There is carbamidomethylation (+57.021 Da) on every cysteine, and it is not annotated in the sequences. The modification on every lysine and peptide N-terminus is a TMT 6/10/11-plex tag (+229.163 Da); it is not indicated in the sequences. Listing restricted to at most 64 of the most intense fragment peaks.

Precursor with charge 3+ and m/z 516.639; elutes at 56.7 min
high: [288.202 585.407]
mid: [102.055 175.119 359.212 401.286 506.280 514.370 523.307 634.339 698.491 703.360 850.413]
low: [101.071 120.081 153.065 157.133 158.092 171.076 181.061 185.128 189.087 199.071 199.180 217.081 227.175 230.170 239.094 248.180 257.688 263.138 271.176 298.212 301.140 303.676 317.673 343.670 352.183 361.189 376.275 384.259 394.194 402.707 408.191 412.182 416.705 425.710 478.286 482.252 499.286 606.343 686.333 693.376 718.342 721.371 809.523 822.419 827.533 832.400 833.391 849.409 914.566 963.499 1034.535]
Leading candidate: EFQSELALLLR, confident, 99%
Monoisotopic mass: 1546.8922 Da | Intensity explained: 84% | Cleavages seen: 10 of 10 | Observed mass: 1546.895 Da
Identified fragments:
| m/z | ion |
|---|---|
| 175.119 | y1 |
| 288.202 | y2 |
| 401.286 | y3 |
| 514.370 | y4 |
| 257.688 | y4^2+ |
| 585.407 | y5 |
| 698.491 | y6 |
| 827.533 | y7 |
| 914.566 | y8 |
| 359.212 | b1 |
| 506.280 | b2 |
| 634.339 | b3 |
| 721.371 | b4 |
| 850.413 | b5 |
| 963.499 | b6 |
| 1034.535 | b7 |
| 158.092 | y1-NH3 |
| 271.176 | y2-NH3 |
| 384.259 | y3-NH3 |
| 809.523 | y7-H2O |
| 703.360 | b4-H2O |
| 832.400 | b5-H2O |
| 833.391 | b5-NH3 |
| 478.286 | a2 |
| 606.343 | a3 |
| 693.376 | a4 |
| 822.419 | a5 |
| 157.133 | int LA-CO |
| 185.128 | int LA |
| 189.087 | int SE-CO |
| 199.071 | int SE-H2O |
| 199.180 | int LL-CO |
| 217.081 | int SE |
| 227.175 | int LL |
| 298.212 | int LAL |
| 101.071 | Q immonium |
| 102.055 | E immonium |
| 120.081 | F immonium |
| 230.170 | cleaved tag |

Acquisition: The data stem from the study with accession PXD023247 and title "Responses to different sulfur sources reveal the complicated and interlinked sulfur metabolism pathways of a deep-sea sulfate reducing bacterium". Sample origin: Oceanidesulfovibrio marinus. Experimental condition: run type: fraction series; strain: CS1; material: cells. Digestion: trypsin. Measured on Q Exactive Plus (HCD).